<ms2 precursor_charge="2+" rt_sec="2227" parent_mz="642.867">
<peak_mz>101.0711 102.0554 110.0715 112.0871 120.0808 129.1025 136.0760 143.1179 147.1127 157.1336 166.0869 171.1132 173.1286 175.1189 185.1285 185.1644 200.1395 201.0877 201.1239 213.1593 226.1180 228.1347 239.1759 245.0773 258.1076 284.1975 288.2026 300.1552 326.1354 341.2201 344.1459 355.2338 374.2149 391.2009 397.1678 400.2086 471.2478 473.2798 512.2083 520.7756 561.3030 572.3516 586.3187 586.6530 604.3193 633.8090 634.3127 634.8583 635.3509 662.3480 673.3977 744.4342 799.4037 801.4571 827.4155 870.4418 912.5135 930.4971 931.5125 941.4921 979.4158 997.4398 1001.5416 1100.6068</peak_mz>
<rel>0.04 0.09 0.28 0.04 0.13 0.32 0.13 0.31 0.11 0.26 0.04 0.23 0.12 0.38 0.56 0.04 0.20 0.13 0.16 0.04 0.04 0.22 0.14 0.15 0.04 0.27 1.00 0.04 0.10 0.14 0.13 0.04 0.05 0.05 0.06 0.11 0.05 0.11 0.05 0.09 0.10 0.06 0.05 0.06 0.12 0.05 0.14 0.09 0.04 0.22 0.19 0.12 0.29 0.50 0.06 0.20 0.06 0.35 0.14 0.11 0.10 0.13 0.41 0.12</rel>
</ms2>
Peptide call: ALVAEGATVVAGAR 0.99
Monoisotopic mass: 1283.7197 Da
Intensity explained: 38%
Backbone bonds with an ion: 10 of 13
Protein match: 3-oxoacyl-[acyl-carrier-protein] reductase (fabG, Q0RS00)
Location: 26-39
Organism: Frankia alni
Observed mass: 1283.719 Da
Stretches of unproven order: A1-L2, A11-A13
Matched peaks: 175.1189 [y1], 374.2149 [y4], 473.2798 [y5], 572.3516 [y6], 673.3977 [y7], 744.4342 [y8], 801.4571 [y9], 930.4971 [y10], 1001.5416 [y11], 1100.6068 [y12], 185.1285 [b2], 284.1975 [b3], 355.2338 [b4], 157.1336 [a2], 228.1347 [internal VAG], 258.1076 [internal AEG], 300.1552 [internal VAE], 102.0554 [imm E], 112.0871 [imm R-NH3]

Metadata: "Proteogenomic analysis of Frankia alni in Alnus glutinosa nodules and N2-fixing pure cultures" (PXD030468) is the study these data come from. Source species: Frankia alni. Conditions of this sample: strain: ACN14a. Enzymatic digestion was performed using trypsin. What were the spectra measured on? Q Exactive HF.